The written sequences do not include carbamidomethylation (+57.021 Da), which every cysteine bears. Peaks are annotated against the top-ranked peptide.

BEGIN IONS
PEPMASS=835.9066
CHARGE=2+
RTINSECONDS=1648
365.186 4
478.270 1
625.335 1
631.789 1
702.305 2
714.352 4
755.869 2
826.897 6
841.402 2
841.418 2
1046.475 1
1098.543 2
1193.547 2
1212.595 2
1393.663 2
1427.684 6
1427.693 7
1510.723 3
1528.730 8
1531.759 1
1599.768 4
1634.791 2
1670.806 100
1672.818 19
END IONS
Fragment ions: y3 +SMK = 365.19, y4 +L = 478.27, y5 +F = 625.34, y7 +SE = 841.42, y9 +Q(+0.98)K = 1098.54, y10 +N = 1212.60, y12 +SQ = 1427.68, y12++ = 714.35, y13 +T = 1528.73, y14 +A = 1599.77, b7 = 702.31, b10 +KSE = 1046.48, b11 +F = 1193.55, b13 +LS = 1393.66, y13-H2O = 1510.72, y13-H2O++ = 755.87, p-H2O++ = 826.90, p = 1670.81
Possible peptides:
1) AATSQNQ(+0.98)KSEFLSMK (95%)
Mods: deamidation on Q7
Elemental formula: C70H115N19O26S
Error: +0.3 ppm
Bond coverage: 11 of 14
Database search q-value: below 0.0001
Precursor neutral mass: 1669.799 Da
Stretches of unproven order: S4-Q5, S9-E10, M14-K15

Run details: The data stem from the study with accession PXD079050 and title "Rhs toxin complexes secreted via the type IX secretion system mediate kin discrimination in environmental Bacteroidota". Derived from Chryseobacterium nematophagum. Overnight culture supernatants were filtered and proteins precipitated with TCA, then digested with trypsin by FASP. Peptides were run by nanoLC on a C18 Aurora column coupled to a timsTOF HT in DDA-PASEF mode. Peptides were generated by digestion with trypsin. Spectra from timsTOF HT.